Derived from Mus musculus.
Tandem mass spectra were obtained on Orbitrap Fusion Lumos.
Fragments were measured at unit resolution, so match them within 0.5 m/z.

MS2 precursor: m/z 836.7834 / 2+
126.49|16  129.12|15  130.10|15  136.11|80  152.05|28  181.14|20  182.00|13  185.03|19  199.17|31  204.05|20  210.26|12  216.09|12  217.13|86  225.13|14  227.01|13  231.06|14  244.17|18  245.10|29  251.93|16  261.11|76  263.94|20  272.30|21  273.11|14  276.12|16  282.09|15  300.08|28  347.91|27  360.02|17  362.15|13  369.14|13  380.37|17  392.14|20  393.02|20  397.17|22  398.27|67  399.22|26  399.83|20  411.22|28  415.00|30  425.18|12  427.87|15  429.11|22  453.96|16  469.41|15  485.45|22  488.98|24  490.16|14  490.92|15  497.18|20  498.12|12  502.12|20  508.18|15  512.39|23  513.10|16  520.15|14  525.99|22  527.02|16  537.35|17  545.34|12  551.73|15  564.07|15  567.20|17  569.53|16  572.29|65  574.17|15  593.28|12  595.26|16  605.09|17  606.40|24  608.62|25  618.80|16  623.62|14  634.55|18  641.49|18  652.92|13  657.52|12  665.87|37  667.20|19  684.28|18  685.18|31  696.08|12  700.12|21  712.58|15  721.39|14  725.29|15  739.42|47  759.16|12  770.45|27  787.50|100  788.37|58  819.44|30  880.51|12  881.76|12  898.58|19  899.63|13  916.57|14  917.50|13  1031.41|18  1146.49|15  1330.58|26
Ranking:
1) DEDS[+79.9663]DDESQSSHGGK: 0.99
Mods: phosphorylation on S4 | Calculated monoisotopic mass: 1671.5533 Da | Cleavages seen: 9 of 14 | Protein match: E3 UFM1-protein ligase 1 (Ufl1, Q8CCJ3) | Protein positions: 455-469 | Precursor neutral mass: 1671.552 Da | Order not fixed by the main ion series: D1-E2, E7-Q9, G14-K15
Fragment ions: y1-18 129.12 | y2 204.05 | a2 217.13 | b2-18 227.01 | y3-17 244.17 | b2 245.10 | y3 261.11 | b3 360.02 | y4 398.27 | y4+i 399.22 | b4-98 429.11 | y6 572.29 | y13-98^2 665.87 | y9 916.57 | y10 1031.41 | y11 1146.49 | y13-98 1330.58